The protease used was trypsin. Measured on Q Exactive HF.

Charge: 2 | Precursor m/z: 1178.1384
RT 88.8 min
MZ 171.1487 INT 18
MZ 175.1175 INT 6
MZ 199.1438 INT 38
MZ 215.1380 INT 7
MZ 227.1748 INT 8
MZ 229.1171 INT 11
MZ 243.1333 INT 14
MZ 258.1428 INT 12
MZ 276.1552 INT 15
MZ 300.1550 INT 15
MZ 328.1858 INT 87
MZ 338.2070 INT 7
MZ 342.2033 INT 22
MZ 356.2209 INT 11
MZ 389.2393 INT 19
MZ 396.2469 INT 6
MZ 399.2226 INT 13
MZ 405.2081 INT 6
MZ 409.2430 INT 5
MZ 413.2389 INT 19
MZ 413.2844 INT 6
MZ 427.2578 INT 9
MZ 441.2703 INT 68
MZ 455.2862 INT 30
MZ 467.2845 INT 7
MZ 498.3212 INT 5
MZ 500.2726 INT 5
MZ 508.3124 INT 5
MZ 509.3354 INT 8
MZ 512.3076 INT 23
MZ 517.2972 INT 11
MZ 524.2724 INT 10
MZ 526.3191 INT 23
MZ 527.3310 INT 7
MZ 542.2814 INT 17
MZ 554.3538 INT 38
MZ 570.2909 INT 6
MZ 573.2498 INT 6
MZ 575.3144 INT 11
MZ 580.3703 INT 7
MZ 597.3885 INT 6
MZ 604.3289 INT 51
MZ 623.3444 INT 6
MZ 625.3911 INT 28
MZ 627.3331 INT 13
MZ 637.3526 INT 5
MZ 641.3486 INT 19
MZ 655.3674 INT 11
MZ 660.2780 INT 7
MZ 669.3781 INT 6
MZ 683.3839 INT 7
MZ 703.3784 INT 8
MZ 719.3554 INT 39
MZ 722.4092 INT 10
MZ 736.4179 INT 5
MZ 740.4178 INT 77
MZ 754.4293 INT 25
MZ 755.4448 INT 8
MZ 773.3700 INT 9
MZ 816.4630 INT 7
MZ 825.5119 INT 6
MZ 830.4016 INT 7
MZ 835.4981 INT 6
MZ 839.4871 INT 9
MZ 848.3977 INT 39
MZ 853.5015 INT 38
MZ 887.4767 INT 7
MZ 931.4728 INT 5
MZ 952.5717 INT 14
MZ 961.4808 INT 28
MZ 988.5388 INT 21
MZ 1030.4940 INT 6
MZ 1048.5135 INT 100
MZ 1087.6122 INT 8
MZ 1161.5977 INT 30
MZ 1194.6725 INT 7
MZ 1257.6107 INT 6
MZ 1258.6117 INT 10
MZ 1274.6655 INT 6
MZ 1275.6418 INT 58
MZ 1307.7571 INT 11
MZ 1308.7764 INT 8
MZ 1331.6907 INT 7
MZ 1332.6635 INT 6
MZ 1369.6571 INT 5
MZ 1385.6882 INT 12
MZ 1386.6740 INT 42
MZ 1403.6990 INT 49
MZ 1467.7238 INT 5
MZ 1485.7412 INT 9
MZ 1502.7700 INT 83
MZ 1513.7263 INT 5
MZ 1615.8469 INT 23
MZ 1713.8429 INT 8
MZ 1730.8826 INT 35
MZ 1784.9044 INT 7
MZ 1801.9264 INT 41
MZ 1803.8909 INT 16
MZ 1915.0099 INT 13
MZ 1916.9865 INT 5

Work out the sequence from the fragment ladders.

In neutral form, the 2+ precursor at m/z 1178.1384 has a mass of 2354.262 Da.

y fragments, read from the C-terminus, starting with one water and one proton (19.018):
y2 276.1552: +257.1374 = a mass that would fit E + K, or R + T
y3 389.2393: +113.0841 = L/I
y4 517.2972: +128.0579 = Q
y5 604.3289: +87.0317 = S
y6 719.3554: +115.0265 = D
y7 848.3977: +129.0423 = E
y8 961.4808: +113.0831 = L/I
y9 1048.5135: +87.0327 = S
y10 1161.5977: +113.0842 = L/I
y11 1275.6418: +114.0441 = N
y12 1403.6990: +128.0572 = Q
y13 1502.7700: +99.0710 = V
y14 1615.8469: +113.0769 = L/I
y15 1730.8826: +115.0357 = D
y16 1801.9264: +71.0438 = A
y17 1915.0099: +113.0835 = L/I
Delta mass, final y ion to intact peptide (MH+): 440.26 = a stretch that the mass alone does not identify

b-ion ladder, read starting at the N-terminus, from a single proton (1.007):
b2 199.1438: +198.1365 = tentatively V + V
b3 328.1858: +129.0420 = E
b4 441.2703: +113.0845 = L/I
b5 554.3538: +113.0835 = L/I
b6 625.3911: +71.0373 = A
b7 740.4178: +115.0267 = D
b8 853.5015: +113.0837 = L/I
b9 952.5717: +99.0702 = V
b11 1194.6725: +242.1008 = a mass that would fit N + Q
b12 1307.7571: +113.0846 = L/I

Together the steps give [gap 198.1365]ELLADLVQNLSLEDSQL[gap 257.1374], with each open stretch written as its mass. Each L may be isoleucine.

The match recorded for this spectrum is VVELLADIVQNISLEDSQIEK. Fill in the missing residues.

198.1365 Da is VV, whose residues add up to 198.137.
257.1374 Da is EK, whose residues add up to 257.138.
Peptide mass: 2354.258 Da (calculated).

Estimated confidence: 99%
Fragment ions: 276.1552 = y2, 389.2393 = y3, 517.2972 = y4, 604.3289 = y5, 719.3554 = y6, 848.3977 = y7, 961.4808 = y8, 1048.5135 = y9, 1161.5977 = y10, 1275.6418 = y11, 1403.6990 = y12, 1502.7700 = y13, 1615.8469 = y14, 1730.8826 = y15, 1801.9264 = y16, 1915.0099 = y17, 199.1438 = b2, 328.1858 = b3, 441.2703 = b4, 554.3538 = b5, 625.3911 = b6, 740.4178 = b7, 853.5015 = b8, 952.5717 = b9, 1194.6725 = b11, 1307.7571 = b12, 258.1428 = y2-H2O, 500.2726 = y4-NH3, 1030.4940 = y9-H2O, 1258.6117 = y11-NH3, 1385.6882 = y12-H2O, 1386.6740 = y12-NH3, 1485.7412 = y13-NH3, 1713.8429 = y15-NH3, 722.4092 = b7-H2O, 835.4981 = b8-H2O, 171.1487 = a2, 825.5119 = a8, 215.1380 = EL-CO internal, 227.1748 = LL internal, 229.1171 = VE internal, 243.1333 = EL internal, 300.1550 = LAD internal, 342.2033 = VEL internal, 399.2226 = ADIV internal, 413.2389 = LLAD internal, 427.2578 = ELLA internal, 455.2862 = VELL internal